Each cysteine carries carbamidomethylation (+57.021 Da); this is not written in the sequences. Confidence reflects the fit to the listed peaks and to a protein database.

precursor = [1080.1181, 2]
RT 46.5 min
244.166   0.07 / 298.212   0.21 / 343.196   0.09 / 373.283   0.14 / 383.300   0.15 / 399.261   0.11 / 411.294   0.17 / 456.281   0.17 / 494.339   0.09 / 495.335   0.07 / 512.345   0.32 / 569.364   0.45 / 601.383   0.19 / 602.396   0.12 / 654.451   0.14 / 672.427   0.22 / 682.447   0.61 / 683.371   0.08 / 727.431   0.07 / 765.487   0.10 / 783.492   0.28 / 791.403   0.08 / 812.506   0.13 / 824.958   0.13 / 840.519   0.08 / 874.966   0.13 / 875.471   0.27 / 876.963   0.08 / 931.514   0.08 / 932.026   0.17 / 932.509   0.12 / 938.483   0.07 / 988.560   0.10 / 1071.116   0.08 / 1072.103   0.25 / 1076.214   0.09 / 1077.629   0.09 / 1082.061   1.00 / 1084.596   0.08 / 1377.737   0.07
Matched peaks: 298.212 (b3); 373.283 (y3); 383.300 (a4); 399.261 (ALIT internal); 411.294 (b4); 494.339 (b5-H2O); 512.345 (b5); 569.364 (b6); 601.383 (y5); 654.451 (a7); 672.427 (y6); 682.447 (b7); 765.487 (b8-H2O); 783.492 (b8); 840.519 (b9); 874.966 (y17^2); 931.514 (y18^2); 1071.116 (precursor-H2O^2)
Peptide call: IALITGITGQDGAYLADLLLK
Posterior probability: 0.99
Modified residues: none | Formula: C99H167N23O30 | Precursor error: -1.5 ppm | Explained intensity: 51% | Cleavages seen: 10 of 20 | Order taken from the database: I1-L3, Q10-L15, D17-L18, L19-K21

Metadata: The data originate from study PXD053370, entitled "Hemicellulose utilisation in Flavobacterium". Sample source (organism): Flavobacterium sp. F52. Recorded for this sample: strain: DSM2064 (UW101); material: whole cells; medium: minimal A medium with glucose. For digestion, trypsin was used. MS used: Orbitrap Fusion.